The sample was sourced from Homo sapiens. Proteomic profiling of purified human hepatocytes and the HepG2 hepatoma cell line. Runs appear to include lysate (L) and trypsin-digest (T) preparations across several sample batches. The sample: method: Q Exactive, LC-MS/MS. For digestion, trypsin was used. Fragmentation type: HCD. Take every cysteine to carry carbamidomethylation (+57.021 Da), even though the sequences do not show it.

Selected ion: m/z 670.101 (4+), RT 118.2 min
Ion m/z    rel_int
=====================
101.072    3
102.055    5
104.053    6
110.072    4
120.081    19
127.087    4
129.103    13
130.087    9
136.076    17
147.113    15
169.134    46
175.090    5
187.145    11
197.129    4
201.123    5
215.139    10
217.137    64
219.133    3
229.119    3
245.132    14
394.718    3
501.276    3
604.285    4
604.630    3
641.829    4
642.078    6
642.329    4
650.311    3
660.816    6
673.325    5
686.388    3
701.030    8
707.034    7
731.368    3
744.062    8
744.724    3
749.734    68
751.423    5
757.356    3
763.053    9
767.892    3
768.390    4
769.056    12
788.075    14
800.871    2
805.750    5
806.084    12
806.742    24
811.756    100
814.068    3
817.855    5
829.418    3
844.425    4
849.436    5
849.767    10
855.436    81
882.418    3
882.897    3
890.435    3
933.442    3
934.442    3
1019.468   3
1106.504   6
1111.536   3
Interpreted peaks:
101.072  Imm-Q
102.055  Imm-E
104.053  Imm-M
129.103  y1-H2O
130.087  y1-NH3
136.076  Imm-Y
147.113  y1
201.123  internal DI-CO
217.137  a2
229.119  internal DI
245.132  b2
641.829  y21 4+
642.078  y21 4+ isotope
642.329  y21 4+ 2nd isotope
686.388  y11 2+
749.734  y18 3+
768.390  b19 3+
788.075  y19 3+
806.084  b20 3+
811.756  y20 3+
844.425  b21 3+
855.436  y21 3+
Putative IDs:
  IMADIRAQYDELARKNREELDK 0.90
Share of listed intensity explained: 62%; Bond coverage: 8 of 21; From protein: Keratin, type I cytoskeletal 18 (KRT18, P05783); Organism: Homo sapiens; Precursor neutral mass: 2676.375 Da; Residues whose order the peaks leave open: I5-E11, L12-E19